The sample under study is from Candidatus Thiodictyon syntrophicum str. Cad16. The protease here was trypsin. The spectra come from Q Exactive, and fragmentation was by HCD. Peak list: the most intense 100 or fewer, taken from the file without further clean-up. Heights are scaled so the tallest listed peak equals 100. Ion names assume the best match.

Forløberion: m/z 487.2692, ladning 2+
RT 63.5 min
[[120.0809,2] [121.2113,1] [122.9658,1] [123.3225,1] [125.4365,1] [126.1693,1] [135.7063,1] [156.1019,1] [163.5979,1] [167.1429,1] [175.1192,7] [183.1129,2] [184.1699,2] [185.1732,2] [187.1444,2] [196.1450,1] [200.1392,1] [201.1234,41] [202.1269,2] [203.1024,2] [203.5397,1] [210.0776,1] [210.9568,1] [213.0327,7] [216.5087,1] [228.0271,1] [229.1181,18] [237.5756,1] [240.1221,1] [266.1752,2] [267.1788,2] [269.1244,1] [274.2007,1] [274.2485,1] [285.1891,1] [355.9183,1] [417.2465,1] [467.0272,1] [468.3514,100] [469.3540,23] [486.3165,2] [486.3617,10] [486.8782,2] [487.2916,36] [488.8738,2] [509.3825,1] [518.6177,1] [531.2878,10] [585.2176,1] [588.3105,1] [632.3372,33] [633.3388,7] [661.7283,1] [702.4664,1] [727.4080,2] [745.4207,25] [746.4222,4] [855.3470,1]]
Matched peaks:
- 201.12: a2
- 632.34: y5
- 745.42: y6
- 229.12: b2
- 531.29: y4
- 175.12: y1
- 633.34: y5+i
- 746.42: y6+i
- 727.41: y6-18
- 202.13: a2+i
- 417.25: y3
Best hit: DLLTNLER [firm, 99%]
PTMs: none | Molecular formula: C41H72N12O15 | Calculated mass: 972.5240 Da | Error: -0.2 ppm | Bonds covered: 5 of 7 | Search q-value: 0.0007 | Taxon: Candidatus Thiodictyon | Neutral mass: 972.524 Da